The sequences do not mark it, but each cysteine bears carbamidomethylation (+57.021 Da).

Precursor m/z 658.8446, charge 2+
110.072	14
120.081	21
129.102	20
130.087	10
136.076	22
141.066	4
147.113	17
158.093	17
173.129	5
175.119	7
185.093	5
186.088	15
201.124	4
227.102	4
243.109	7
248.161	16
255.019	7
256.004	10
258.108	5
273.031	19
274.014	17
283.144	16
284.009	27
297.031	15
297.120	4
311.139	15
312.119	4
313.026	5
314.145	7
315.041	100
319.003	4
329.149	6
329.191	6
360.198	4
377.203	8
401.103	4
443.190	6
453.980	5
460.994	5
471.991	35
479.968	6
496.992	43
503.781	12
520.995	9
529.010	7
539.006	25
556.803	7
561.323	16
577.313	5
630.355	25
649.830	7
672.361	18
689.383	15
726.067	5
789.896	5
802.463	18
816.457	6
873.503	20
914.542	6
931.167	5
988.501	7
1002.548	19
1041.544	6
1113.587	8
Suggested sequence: NAQEALQAIETK at M+1 (probable)
Mods: none | Monoisotopic mass: 1314.6779 Da | Intensity explained: 30% | Protein: Exportin-T (XPOT, O43592) | Position in protein: 317-328 | Protein's organism: Homo sapiens
Peak annotations:
ion	m/z
y1-H2O	129.102
y1-NH3	130.087
y1	147.113
a2	158.093
b2	186.088
y2	248.161
b3-NH3	297.120
b3	314.145
y3	377.203
b4	443.190
y10-H2O^2	556.803
y5	561.323
p-NH3^2	649.830
y6-NH3	672.361
y6	689.383
y7	802.463
y8	873.503
y9	1002.548
y10-NH3	1113.587

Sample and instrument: Species sampled: Homo sapiens. Proteolytic enzyme: trypsin. Spectra were acquired by HCD fragmentation.